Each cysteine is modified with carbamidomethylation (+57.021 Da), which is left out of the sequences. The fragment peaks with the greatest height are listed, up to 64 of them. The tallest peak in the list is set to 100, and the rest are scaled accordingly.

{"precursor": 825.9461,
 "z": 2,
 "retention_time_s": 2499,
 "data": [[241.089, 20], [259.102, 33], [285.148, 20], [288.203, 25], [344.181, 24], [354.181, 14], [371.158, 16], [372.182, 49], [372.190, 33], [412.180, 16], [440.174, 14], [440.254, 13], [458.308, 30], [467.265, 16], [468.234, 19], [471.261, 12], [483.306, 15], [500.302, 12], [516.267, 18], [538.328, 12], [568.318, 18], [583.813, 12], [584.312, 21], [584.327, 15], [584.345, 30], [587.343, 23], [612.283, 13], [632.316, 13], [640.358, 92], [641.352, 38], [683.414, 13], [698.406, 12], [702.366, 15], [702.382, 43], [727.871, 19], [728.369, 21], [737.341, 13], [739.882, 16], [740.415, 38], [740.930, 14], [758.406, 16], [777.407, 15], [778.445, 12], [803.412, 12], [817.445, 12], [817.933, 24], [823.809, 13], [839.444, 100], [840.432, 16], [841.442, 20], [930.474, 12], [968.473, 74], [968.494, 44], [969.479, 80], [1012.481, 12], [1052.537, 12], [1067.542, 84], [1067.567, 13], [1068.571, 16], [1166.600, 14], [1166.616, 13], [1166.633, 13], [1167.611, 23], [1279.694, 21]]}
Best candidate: GNSILVVEHDEGIIR
P(correct): 0.99
Formula: C71H119N21O24
Theoretical neutral mass: 1649.8737 Da
Cleavages seen: 11 of 14
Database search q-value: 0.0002
From protein: UvrABC system protein A (NEF87_001183, A0ABY6HNL4)
Protein positions: 552-566
Organism: Candidatus Lokiarchaeum
Observed mass: 1649.878 Da
Residues the ladder does not order: G1-N2, G12-I13, I14-R15
Interpreted peaks: 839.444 = y7, 640.358 = y11++, 1067.542 = y9, 969.479 = y8 isotope, 968.473 = y8, 702.382 = y6, 740.415 = y13++, 372.190 = b4, 259.102 = b3, 584.345 = b6, 458.308 = y4, 288.203 = y2, 587.343 = y5, 1279.694 = y11, 241.089 = b3-H2O, 467.265 = b5-H2O, 354.181 = b4-H2O, 1166.616 = y10, 683.414 = b7, 583.813 = y10++, 817.445 = parent-NH3++

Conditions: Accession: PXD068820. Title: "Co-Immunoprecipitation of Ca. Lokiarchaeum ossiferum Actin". The sample analysed here came from Candidatus Lokiarchaeum ossiferum. Sample details: material: formaldehyde-crosslinked cell lysate; treatment: anti-Lokiactin antibody pull-down; extract: immunoprecipitation, on-bead digest. enzyme=trypsin. Recorded on timsTOF HT.